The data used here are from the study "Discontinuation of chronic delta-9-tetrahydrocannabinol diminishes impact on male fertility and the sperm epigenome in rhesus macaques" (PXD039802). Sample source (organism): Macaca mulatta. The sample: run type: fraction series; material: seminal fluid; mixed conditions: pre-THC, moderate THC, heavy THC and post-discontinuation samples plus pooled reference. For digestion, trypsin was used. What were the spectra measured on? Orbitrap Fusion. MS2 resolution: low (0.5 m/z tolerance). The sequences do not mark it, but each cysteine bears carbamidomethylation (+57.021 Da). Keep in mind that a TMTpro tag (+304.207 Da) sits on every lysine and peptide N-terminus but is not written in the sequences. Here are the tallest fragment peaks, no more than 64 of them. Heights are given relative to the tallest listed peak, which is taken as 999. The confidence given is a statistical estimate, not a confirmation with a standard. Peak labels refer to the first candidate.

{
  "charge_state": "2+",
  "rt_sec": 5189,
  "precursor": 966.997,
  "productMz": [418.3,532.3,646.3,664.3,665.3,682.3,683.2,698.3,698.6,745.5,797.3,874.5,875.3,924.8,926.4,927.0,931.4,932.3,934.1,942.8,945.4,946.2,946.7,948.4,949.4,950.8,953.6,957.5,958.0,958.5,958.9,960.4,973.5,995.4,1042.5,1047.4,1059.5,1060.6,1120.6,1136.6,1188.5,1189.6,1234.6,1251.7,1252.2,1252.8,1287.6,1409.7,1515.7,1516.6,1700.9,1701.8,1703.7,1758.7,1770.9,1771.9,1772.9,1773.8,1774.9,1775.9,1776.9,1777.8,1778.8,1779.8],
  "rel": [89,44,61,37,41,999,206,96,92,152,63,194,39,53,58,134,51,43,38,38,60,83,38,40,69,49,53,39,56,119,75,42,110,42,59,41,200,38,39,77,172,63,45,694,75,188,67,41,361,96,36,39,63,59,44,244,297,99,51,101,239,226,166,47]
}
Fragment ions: 682.3 y(5), 797.3 y(6), 960.4 y(7), 1059.5 y(8), 1188.5 y(9), 1287.6 y(10), 1515.7 y(12), 418.3 b(1), 532.3 b(2), 646.3 b(3), 745.5 b(4), 874.5 b(5), 973.5 b(6), 1136.6 b(7), 1251.7 b(8), 1409.7 b(10), 1758.7 b(12), 664.3 y(5)-H2O, 665.3 y(5)-NH3, 1042.5 y(8)-NH3, 1234.6 b(8)-NH3, 958.0 prec-H2O²⁺, 683.2 y(5)+i, 875.3 b(5)+i, 1060.6 y(8)+i, 1189.6 y(9)+i, 1516.6 y(12)+i
Proposed peptide: INNVEVYDGTWYR
Est. probability: 99%
Alternatives: none found
PTMs: only the fixed ones; Elemental formula: C82[13C]7H130N20[15N]2O26; Explained intensity: 56%; Backbone bonds with an ion: 10 of 12; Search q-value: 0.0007; Residues whose order the peaks leave open: G9-T10, W11-Y12